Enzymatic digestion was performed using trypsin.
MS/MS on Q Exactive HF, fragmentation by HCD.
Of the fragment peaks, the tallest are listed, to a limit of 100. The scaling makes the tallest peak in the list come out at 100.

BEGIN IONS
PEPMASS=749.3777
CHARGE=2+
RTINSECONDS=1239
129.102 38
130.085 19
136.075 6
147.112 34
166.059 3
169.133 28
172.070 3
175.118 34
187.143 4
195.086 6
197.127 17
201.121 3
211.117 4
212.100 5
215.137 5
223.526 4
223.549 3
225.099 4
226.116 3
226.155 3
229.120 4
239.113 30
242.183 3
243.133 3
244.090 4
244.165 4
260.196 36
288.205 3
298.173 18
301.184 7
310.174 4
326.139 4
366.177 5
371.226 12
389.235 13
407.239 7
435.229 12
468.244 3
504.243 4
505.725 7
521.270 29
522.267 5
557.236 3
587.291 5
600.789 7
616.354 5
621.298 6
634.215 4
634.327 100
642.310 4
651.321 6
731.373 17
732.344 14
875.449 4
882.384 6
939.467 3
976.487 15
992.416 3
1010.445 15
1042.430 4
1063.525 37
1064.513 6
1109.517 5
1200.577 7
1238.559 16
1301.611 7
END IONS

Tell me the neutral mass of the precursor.
1496.741 Da, calculated as (m/z − 1.00728) × 2.

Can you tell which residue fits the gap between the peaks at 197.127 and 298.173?
The spacing comes out at 101.046. That corresponds to threonine (T), residue mass 101.048.

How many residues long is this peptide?
14 residues long.

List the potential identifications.
* PVTHSTGSDQVELK [99%]

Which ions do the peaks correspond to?
129.10 [y1-H2O] | 130.09 [y1-NH3] | 147.11 [y1] | 169.13 [a2] | 197.13 [b2] | 201.12 [int(VT)] | 211.12 [int(TH-CO)] | 215.14 [int(EL-CO)] | 239.11 [int(TH)] | 242.18 [y2-H2O] | 243.13 [int(EL)] | 244.09 [int(DQ)] | 260.20 [y2] | 298.17 [b3] | 371.23 [y3-H2O] | 389.24 [y3] | 407.24 [a4] | 435.23 [b4] | 504.24 [b5-H2O] | 505.73 [b10++] | 522.27 [b5] | 600.79 [y11++] | 616.35 [y5] | 642.31 [y12-H2O++] | 651.32 [y12++] | 875.45 [y8] | 882.38 [b9] | 976.49 [y9] | 992.42 [b10-H2O] | 1010.45 [b10] | 1063.53 [y10] | 1109.52 [b11] | 1200.58 [y11] | 1238.56 [b12] | 1301.61 [y12]

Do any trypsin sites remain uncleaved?
None.